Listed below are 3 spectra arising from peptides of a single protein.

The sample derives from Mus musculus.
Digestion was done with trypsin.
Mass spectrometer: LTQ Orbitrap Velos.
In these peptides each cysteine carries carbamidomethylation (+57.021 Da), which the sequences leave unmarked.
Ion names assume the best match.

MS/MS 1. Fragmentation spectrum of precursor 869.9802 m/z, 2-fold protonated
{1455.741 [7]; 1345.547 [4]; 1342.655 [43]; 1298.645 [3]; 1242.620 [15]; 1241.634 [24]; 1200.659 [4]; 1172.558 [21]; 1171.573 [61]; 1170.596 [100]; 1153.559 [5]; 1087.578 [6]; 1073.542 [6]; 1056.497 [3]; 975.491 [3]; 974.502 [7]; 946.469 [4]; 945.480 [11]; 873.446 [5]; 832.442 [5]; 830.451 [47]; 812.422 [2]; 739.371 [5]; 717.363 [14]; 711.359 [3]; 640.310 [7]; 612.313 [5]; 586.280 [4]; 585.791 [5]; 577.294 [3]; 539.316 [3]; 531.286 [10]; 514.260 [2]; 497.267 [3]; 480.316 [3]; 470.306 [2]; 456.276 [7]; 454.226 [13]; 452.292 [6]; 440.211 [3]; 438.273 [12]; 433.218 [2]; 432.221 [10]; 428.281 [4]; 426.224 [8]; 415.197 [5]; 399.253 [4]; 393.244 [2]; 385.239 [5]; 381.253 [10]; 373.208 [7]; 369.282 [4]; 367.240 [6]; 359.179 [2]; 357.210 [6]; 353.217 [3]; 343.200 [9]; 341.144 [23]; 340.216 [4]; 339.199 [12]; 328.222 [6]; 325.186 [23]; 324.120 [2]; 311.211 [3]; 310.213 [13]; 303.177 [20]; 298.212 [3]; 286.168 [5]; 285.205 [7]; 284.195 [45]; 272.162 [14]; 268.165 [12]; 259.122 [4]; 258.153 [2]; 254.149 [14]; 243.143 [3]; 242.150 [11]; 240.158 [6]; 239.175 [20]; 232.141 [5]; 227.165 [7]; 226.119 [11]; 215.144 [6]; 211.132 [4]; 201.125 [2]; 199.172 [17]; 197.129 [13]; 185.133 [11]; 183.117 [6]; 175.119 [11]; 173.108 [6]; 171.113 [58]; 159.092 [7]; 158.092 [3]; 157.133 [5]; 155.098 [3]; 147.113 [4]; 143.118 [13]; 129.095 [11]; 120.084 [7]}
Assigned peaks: 1170.596 [y10], 171.113 [b2], 830.451 [y7], 284.195 [b3], 1342.655 [y12], 1241.634 [y11], 341.144 [internal-PQD], 303.177 [y3], 717.363 [y6], 454.226 [internal-PQDL], 143.118 [a2], 310.213 [internal-LIT-H2O], 945.480 [y8], 175.119 [y1], 226.119 [internal-PQ], 432.221 [y4], 531.286 [y5], 1455.741 [y13], 159.092 [W immonium], 640.310 [internal-PQDLW], 328.222 [internal-LIT], 1073.542 [y9], 612.313 [y11-H2O++], 415.197 [y4-NH3], 1153.559 [y10-NH3], 585.791 [y10++], 232.141 [y2], 158.092 [y1-NH3], 1056.497 [y9-NH3], 480.316 [b5-H2O], 577.294 [y10-NH3++], 298.212 [internal-ALI], 514.260 [y5-NH3]
Likeliest peptide: VALITAPQDLWVEAGR - 99%

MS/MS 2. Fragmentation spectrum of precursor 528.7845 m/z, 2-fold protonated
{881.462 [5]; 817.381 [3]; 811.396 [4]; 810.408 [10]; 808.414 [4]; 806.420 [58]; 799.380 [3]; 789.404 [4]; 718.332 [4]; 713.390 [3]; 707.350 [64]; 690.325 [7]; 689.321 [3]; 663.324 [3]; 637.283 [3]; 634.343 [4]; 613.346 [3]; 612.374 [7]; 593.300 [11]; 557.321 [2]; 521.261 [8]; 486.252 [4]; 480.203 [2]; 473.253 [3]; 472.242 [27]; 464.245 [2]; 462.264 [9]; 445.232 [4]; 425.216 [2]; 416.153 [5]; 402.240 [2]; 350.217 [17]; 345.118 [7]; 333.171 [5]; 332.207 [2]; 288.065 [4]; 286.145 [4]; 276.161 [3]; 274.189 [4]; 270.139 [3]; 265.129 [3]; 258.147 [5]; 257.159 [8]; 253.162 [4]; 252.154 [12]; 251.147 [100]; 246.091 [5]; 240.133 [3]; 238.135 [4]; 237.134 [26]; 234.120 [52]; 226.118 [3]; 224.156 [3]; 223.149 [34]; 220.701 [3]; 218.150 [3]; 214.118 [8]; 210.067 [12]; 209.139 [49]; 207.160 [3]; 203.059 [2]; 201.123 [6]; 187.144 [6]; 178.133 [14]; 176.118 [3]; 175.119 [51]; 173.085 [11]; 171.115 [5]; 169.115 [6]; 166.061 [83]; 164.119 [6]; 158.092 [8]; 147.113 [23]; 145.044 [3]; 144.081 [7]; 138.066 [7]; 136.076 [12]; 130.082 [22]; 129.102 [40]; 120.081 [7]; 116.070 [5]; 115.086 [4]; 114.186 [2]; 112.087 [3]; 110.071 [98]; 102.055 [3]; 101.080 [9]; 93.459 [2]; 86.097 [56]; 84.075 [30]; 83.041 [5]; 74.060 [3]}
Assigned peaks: 251.147 [b2], 110.071 [H immonium], 707.350 [y6], 806.420 [y7], 86.097 [L/I immonium], 175.119 [y1], 209.139 [internal-HV-CO], 472.242 [y8++], 237.134 [internal-HV], 350.217 [b3], 593.300 [y5], 462.264 [y4], 257.159 [y2-NH3], 158.092 [y1-NH3], 214.118 [internal-VN], 690.325 [y6-NH3], 201.123 [internal-TV], 246.091 [internal-NM], 789.404 [y7-NH3], 445.232 [y4-NH3], 274.189 [y2], 112.087 [R-NH3 immonium], 74.060 [T immonium], 332.207 [b3-H2O]
Likeliest peptide: IHVNMSTVR - 99%

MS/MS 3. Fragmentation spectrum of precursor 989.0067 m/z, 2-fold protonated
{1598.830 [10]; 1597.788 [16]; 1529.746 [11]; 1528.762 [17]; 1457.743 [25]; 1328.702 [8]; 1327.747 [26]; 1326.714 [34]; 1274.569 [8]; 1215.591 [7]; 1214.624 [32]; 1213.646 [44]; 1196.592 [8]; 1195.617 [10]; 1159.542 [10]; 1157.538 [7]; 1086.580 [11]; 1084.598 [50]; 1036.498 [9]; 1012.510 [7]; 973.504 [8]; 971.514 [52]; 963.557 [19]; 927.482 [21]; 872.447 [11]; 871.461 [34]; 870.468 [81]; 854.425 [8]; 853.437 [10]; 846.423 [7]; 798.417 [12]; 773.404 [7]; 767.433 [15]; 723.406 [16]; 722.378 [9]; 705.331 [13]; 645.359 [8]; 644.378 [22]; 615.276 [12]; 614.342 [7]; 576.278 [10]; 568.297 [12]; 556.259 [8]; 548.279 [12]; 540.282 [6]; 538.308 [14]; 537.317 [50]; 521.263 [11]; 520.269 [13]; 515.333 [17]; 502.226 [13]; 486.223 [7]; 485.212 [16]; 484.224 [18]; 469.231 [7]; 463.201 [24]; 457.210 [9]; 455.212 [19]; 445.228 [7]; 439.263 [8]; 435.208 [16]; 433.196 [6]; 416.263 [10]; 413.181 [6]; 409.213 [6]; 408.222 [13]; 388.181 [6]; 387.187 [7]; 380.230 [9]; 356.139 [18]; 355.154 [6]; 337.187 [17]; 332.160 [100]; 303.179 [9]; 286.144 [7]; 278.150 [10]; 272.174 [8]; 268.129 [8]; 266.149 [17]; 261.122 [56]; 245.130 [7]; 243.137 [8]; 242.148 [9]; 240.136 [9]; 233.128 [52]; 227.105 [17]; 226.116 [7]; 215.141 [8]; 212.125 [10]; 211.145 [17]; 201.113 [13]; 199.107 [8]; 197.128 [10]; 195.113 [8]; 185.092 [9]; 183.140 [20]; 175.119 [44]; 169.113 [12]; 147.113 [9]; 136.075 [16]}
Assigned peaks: 332.160 [internal-PYA], 870.468 [y7], 971.514 [y8], 1084.598 [y9], 175.119 [y1], 1213.646 [y10], 1326.714 [y11], 1457.743 [y12], 463.201 [internal-PYAM], 644.378 [y5], 455.212 [internal-PEEV], 515.333 [y4], 136.075 [Y immonium], 502.226 [b5-H2O], 705.331 [internal-PYAMLE], 568.297 [internal-PEEVI], 1195.617 [y10-H2O], 416.263 [y3], 853.437 [y7-NH3], 303.179 [y2], 268.129 [b3-H2O], 773.404 [y6], 286.144 [b3], 846.423 [y14++]
Likeliest peptide: STPYAMLELTPEEVIQR - 99%

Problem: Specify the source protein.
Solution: Retinal guanylyl cyclase 1 (Gucy2e, P52785).

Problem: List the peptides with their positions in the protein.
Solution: VALITAPQDLWVEAGR (187-202), STPYAMLELTPEEVIQR (746-762), IHVNMSTVR (1021-1029).

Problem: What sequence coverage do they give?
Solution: Covered residues: 42/1108 (4%).